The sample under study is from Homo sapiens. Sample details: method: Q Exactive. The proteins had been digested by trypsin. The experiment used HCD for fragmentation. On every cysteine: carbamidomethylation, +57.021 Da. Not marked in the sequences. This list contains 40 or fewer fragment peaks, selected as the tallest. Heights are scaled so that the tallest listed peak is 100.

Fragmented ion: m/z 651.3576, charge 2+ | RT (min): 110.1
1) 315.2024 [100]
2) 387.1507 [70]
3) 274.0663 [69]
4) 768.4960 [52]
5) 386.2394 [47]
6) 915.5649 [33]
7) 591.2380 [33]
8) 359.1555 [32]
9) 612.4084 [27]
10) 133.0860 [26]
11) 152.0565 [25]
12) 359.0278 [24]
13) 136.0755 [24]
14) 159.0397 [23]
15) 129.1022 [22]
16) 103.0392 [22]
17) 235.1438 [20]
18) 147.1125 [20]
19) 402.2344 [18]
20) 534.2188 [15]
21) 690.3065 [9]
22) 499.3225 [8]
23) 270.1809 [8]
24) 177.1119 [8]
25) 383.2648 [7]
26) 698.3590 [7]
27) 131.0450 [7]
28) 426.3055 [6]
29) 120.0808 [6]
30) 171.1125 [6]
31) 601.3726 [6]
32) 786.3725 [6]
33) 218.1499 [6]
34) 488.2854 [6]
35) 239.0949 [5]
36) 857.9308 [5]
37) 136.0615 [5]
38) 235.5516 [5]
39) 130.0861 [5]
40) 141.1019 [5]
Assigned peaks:
y1 +K 147.11
y2 +A 218.15
y3 +P 315.20
y4 +A 386.24
y5 +L 499.32
y6 +I 612.41
y8 +GV 768.50
y9 +F 915.56
b1 +(+43.01)-D 159.04
b2 +D 274.07
b3 +L 387.15
b4 +F 534.22
b5 +G 591.24
b6 +V 690.31
y1-H2O 129.10
y1-NH3 130.09
a1 131.05
a3 359.16
GVI internal 270.18
GVIL internal 383.26
immonium F 120.08
Shortlist:
1) (+43.01)-DDLFGVILAPAK (confidence 0.99)
Formula: C60H96N14O18
Calculated monoisotopic mass: 1300.7027 Da
From protein: Solute carrier family 12 member 9 (SLC12A9, Q9BXP2)
Protein positions: 375-386
Species: Homo sapiens